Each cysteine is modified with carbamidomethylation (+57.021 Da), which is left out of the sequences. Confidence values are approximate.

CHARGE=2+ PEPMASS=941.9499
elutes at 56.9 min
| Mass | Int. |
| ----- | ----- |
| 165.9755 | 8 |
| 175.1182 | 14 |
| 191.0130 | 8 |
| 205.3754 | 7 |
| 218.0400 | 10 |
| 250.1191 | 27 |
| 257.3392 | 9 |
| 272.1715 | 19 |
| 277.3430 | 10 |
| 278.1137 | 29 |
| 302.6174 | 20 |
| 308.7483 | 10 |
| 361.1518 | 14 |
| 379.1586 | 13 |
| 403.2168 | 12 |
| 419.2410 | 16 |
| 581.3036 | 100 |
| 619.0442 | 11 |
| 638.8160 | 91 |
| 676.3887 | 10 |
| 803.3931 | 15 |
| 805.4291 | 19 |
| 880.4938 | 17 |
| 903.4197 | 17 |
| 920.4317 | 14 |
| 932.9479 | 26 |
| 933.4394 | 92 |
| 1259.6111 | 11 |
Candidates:
1) NYTLDDLQDETRFPR - very strong
Molecular formula: C81H123N23O29
Theoretical neutral mass: 1881.8857 Da
Explained intensity: 79%
From protein: Oxidoreductase molybdopterin-binding domain-containing protein (ASPBRDRAFT_173972, A0A1L9UNY7)
Location: 215-229
Observed mass: 1881.885 Da
Assigned peaks: y1 = 175.1182 | a2 = 250.1191 | y2 = 272.1715 | b2 = 278.1137 | b3-H2O = 361.1518 | b3 = 379.1586 | y3 = 419.2410 | y9++ = 581.3036 | y10++ = 638.8160 | y5 = 676.3887 | y13++ = 803.3931 | y6 = 805.4291 | y7-NH3 = 903.4197 | precursor-H2O++ = 932.9479 | precursor-NH3++ = 933.4394 | y10-NH3 = 1259.6111

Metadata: organism=Aspergillus brasiliensis CBS 101740. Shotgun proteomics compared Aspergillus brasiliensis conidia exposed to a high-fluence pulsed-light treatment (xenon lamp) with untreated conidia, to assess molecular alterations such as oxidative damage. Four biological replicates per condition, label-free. The sample: strain: CBS 101740; material: conidia; treatment: untreated control; dose: 0 J/cm2. Peptides were produced with trypsin as the protease. Mass spectrometer used: Q Exactive HF.